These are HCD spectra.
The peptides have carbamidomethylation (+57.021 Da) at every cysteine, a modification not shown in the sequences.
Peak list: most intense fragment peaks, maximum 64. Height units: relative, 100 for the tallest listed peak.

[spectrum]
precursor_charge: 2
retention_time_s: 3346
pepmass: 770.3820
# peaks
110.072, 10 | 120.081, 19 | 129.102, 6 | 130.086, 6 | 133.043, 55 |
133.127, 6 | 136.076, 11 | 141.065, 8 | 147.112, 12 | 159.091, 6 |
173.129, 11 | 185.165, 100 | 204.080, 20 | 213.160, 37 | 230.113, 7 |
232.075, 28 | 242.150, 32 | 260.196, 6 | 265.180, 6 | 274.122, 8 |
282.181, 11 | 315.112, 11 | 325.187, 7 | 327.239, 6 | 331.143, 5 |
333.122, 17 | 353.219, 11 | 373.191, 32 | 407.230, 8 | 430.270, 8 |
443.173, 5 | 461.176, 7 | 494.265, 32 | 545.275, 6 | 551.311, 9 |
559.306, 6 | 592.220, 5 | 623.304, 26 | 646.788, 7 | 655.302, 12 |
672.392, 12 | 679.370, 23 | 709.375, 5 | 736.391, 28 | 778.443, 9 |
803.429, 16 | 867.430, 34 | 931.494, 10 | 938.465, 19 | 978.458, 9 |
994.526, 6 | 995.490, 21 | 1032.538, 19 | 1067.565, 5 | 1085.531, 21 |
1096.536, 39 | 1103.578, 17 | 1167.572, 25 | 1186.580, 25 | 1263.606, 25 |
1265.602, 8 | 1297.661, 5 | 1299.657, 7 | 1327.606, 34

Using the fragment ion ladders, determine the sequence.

Converting the precursor at m/z 770.3820 (2+) to neutral mass gives 1538.749 Da.

Here is the y series, read from the C-terminus and starting from water plus a proton (19.018):
y1 147.112: +128.094 = K
y2 260.196: +113.084 = L/I
y3 407.230: +147.034 = M(+15.99)
y4 494.265: +87.035 = S
y5 623.304: +129.039 = E
y6 736.391: +113.087 = L/I
y7 867.430: +131.039 = M
y8 995.490: +128.060 = Q
y9 1096.536: +101.046 = T
y10 1167.572: +71.036 = A
y11 1327.606: +160.034 = C(+57.02)
Delta (MH+ - last y): 212.15 = tentatively L/I + V, order unknown

b series, N-terminal end first, starting from the mass of a proton (1.007):
b2 213.160: +212.153 = tentatively L/I + V, order unknown
b3 373.191: +160.031 = C(+57.02)
b5 545.275: +172.084 = tentatively A + T, order unknown

That gives <gap 212.153>CATQMLESM(ox)LK; these steps do not settle the rest. L stands for leucine or isoleucine, which have the same mass.

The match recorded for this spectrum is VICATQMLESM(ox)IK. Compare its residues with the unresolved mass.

- VI: calculated 212.152, observed 212.153
Its calculated mass is 1538.751 Da, and the precursor gives 1538.749.

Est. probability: 0.99
Assigned peaks:
  129.102 y1-H2O
  130.086 y1-NH3
  133.043 imm C(cam)
  147.112 y1
  185.165 a2
  204.080 int. CA-CO
  213.160 b2
  230.113 int. TQ
  232.075 int. CA
  260.196 y2
  274.122 int. IC
  315.112 int. CAT-H2O
  333.122 int. CAT
  373.191 b3
  407.230 y3
  494.265 y4
  545.275 b5
  559.306 y5-CH4SO
  623.304 y5
  655.302 y11-H2O++
  672.392 y6-CH4SO
  736.391 y6
  803.429 y7-CH4SO
  867.430 y7
  931.494 y8-CH4SO
  978.458 y8-NH3
  995.490 y8
  1032.538 y9-CH4SO
  1096.536 y9
  1103.578 y10-CH4SO
  1167.572 y10
  1263.606 y11-CH4SO
  1327.606 y11